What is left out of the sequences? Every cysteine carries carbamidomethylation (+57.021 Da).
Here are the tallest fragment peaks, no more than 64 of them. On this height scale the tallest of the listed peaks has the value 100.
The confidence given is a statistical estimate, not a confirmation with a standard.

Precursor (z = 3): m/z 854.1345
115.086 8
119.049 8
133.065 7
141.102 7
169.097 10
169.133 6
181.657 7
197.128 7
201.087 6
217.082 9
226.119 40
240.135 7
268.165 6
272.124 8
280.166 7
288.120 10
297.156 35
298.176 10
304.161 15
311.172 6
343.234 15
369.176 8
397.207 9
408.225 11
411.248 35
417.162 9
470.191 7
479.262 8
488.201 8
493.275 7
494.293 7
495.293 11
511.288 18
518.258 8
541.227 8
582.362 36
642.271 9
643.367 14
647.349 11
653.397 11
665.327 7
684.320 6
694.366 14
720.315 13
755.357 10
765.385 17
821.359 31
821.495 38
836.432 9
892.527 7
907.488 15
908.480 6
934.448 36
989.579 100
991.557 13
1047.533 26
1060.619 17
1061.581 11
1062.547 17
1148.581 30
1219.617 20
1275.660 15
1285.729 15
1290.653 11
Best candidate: AAAPVTPVEAPAEAPQAPAPAAPAAPVK
Match confidence: fairly confident, 90%
Modifications: none
Chemical formula: C116H186N30O35
Monoisotopic mass: 2559.3697 Da
Explained intensity: 50%
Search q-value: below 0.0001
Source protein: Probable iron-sulfur-binding reductase (Rv0338c, O33268)
Taxon: Mycobacterium tuberculosis
Observed mass: 2559.382 Da
Peak annotations:
ion	m/z
a2	115.086
int. AAP	240.135
int. APV	268.165
int. AEA	272.124
int. PVT-H2O	280.166
int. APQ	297.156
int. PVT	298.176
b4	311.172
y3	343.234
int. EAPA	369.176
int. PVEA	397.207
int. PAPAA	408.225
y9^2	411.248
int. PAAPAA	479.262
b6-H2O	493.275
y11^2	495.293
b6	511.288
y6	582.362
y14^2	643.367
y7	653.397
y9	821.495
y10	892.527
b10	907.488
y11	989.579
y12	1060.619
b14	1275.660
y14	1285.729
Apparently also in the isolation window: TDAEAATLITSDVDER [z=2] - b2 217.082, b3 288.120, y2 304.161, b4 417.162, b5 488.201, y4 518.258, y6 720.315, y7 821.359, y8 934.448, y9 1047.533, y10 1148.581, y11 1219.617, y12 1290.653

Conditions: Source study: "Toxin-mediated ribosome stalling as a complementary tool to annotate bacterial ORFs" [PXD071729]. The sample was prepared from Mycobacterium tuberculosis H37Rv. Protease for the digest: trypsin. Spectrometer: Orbitrap Eclipse.